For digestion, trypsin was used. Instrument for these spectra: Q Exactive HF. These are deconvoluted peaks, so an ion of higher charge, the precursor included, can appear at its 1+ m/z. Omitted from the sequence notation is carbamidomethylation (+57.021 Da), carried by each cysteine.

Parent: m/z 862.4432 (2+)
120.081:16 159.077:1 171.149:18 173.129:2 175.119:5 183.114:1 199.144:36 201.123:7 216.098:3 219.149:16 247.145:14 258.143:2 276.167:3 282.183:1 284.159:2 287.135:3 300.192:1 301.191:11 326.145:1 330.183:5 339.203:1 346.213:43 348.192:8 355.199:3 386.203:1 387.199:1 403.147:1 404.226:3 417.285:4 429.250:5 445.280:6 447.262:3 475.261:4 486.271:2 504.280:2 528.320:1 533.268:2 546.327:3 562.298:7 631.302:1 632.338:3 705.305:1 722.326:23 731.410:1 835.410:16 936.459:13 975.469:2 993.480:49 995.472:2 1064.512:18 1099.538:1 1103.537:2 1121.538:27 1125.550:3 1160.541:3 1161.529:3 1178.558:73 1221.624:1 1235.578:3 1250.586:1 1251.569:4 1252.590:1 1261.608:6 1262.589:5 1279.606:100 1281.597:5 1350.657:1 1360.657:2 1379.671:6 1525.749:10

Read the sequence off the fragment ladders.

The precursor ion at m/z 862.4432 carries charge 2+, so its neutral mass is 1722.872 Da.

y series, C-terminal residue first, counted from water plus a proton (19.018):
y1 175.119: +156.101 = R
y2 276.167: +101.048 = T
y3 404.226: +128.059 = Q
y4 475.261: +71.035 = A
y5 562.298: +87.037 = S
y6 722.326: +160.028 = C(+57.02)
y7 835.410: +113.084 = L/I
y8 936.459: +101.049 = T
y9 993.480: +57.021 = G
y10 1064.512: +71.032 = A
y11 1121.538: +57.026 = G
y12 1178.558: +57.020 = G
y13 1279.606: +101.048 = T
y15 1525.749: +246.143 = a gap consistent with F + V
How far from the last y ion to MH+? 198.13 = maybe V + V

b series | from N-terminus | start H+ (1.007):
b2 199.144: +198.137 = maybe V + V
b3 346.213: +147.069 = F
b4 445.280: +99.067 = V
b5 546.327: +101.047 = T
b ion 731.410: +185.083 = a gap consistent with A + N, or G + Q

Sequence with mass gaps: [198.137]FVTGGAGTLCSAQTR. Leu and Ile weigh the same, so both are written L.

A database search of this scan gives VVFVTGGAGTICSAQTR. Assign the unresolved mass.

VV weighs 198.137, for the gap of 198.137.
Whole peptide: calculated 1722.872 Da, measured 1722.872.

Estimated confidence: very strong
Fragment assignments: imm. F (120.081), TG internal (159.077), a2 (171.149), VT-CO internal (173.129), y1 (175.119), VT-H2O internal (183.114), b2 (199.144), VT internal (201.123), TGG internal (216.098), VF-CO internal (219.149), VF internal (247.145), VTG internal (258.143), y2 (276.167), SAQ internal (287.135), FVT-H2O internal (330.183), b3 (346.213), FVT internal (348.192), y3-NH3 (387.199), y3 (404.226), a4 (417.285), b4 (445.280), VFVT internal (447.262), y4 (475.261), b5-H2O (528.320), b5 (546.327), y5 (562.298), y13-H2O(2+) (631.302), y6-NH3 (705.305), y6 (722.326), b8 (731.410), y7 (835.410), y8 (936.459), y9-H2O (975.469), y9 (993.480), y10 (1064.512), y11-H2O (1103.537), y11 (1121.538), y12-H2O (1160.541), y12-NH3 (1161.529), y12 (1178.558), y13-H2O (1261.608), y13-NH3 (1262.589), y13 (1279.606), y14-H2O (1360.657), y15 (1525.749)